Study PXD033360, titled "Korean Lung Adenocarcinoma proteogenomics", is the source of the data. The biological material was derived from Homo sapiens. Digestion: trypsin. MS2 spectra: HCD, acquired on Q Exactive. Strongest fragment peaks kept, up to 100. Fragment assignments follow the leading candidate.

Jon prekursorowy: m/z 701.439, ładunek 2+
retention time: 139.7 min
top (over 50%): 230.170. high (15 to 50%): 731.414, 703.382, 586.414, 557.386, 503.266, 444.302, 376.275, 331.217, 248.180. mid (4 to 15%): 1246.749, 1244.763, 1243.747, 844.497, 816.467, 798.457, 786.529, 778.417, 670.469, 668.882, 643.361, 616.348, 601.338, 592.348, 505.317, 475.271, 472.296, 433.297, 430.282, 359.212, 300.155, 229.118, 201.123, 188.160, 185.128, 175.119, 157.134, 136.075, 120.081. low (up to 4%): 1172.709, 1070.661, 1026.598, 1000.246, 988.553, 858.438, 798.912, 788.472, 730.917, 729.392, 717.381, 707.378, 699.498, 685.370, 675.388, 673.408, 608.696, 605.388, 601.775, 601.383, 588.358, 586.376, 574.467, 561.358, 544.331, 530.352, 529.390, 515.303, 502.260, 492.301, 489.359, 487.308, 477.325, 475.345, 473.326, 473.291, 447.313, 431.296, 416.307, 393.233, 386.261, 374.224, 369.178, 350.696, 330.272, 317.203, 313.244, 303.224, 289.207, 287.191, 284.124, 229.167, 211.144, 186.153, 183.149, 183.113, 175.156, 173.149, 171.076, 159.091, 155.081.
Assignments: y1 +K[TMT6plex] (376.275), y2 +I (489.359), y3 +P (586.414), y4 +L (699.498), y5 +S (786.529), b1 +[TMT6plex]-S (317.203), b2 +G (374.224), b3 +E (503.266), b4 +I (616.348), b5 +S (703.382), b6 +L (816.467), b8 +PI (1026.598), b5-H2O (685.370), b6-H2O (798.457), a1 (289.207), a3 (475.271), a4 (588.358), a5 (675.388), a6 (788.472), internal GEI (300.155), whole tag (230.170)
Potential peptides:
#1 [TMT6plex]-SGEISLPIK[TMT6plex], probability 99%
PTMs: a TMT 6/10/11-plex tag on the N-terminus and a TMT 6/10/11-plex tag on K9
Elemental formula: C58[13C]8H114N12[15N]2O18
Matched intensity: 40%
Bonds covered: 8 of 8
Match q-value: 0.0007
Precursor neutral mass: 1400.863 Da